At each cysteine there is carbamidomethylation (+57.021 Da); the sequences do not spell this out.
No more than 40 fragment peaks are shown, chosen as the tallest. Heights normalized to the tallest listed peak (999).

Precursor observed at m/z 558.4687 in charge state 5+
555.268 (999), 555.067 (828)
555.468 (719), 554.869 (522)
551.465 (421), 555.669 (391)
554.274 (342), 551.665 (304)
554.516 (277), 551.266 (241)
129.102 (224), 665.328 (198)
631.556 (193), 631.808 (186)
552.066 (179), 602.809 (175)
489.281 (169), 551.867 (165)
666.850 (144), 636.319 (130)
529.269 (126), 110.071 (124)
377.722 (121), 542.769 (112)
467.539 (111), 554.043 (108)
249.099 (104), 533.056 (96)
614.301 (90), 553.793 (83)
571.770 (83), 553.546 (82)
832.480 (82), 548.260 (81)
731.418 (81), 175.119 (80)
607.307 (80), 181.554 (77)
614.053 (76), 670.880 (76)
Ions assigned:
| m/z | ion |
|---|---|
| 555.268 | prec-NH3^5 13C |
| 555.067 | prec-NH3^5 |
| 555.468 | prec-NH3^5 13C2 |
| 554.869 | prec-H2O^5 |
| 555.669 | prec-NH3^5 13C3 |
| 665.328 | y18^3 |
| 602.809 | y10^2 |
| 489.281 | y4 |
| 666.850 | y11^2 |
| 636.319 | y17^3 |
| 529.269 | y9^2 |
| 110.071 | Imm-H |
| 377.722 | y6^2 |
| 249.099 | b2-NH3 |
| 175.119 | y1 |
| 607.307 | y16^3 |
Proposed peptides: {"QHAFSSHSSGSQSQKFSSEHKNLSR": 0.90}
Modified residues: none; Elemental formula: C116H178N40O41; Calculated mass: 2787.3073 Da; Matched intensity: 57%; Backbone bonds with an ion: 9 of 24; Neutral mass: 2787.307 Da

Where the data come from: The sample was taken from Homo sapiens. Sample conditions: strain: HAP1; material: cells; genotype: ADO knockout, transfected with JUNB-FLAG plasmid; health: chronic myelogenous leukemia derived cell line; treatment: non-targeting control siRNA; dose: 25 nM siRNA; medium: IMDM; extract: JUNB-FLAG immunoprecipitation (Flag-Trap), Arg-C digest. Acquisition details: instrument Orbitrap Eclipse, fragmentation HCD.